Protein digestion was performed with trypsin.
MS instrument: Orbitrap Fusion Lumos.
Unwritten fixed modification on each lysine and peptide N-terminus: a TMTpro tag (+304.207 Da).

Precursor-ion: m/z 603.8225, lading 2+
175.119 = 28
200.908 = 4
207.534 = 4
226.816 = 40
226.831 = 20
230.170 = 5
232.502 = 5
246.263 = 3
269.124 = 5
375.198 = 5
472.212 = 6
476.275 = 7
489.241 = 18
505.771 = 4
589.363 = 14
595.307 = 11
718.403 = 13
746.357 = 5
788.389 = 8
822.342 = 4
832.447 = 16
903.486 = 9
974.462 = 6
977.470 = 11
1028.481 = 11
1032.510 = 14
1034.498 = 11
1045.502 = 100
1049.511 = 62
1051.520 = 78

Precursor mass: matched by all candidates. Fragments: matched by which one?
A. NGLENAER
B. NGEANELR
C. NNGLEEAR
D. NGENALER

Answer: A
Ion types: b and y; matched: 9 for A, 4 for B, 5 for C and 5 for D.

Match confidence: 99%
What each peak is: 175.119 [y1]; 375.198 [y3]; 472.212 [y4-NH3]; 476.275 [b2]; 489.241 [y4]; 589.363 [b3]; 595.307 [precursor-NH3++]; 718.403 [b4]; 788.389 [y7]; 832.447 [b5]; 903.486 [b6]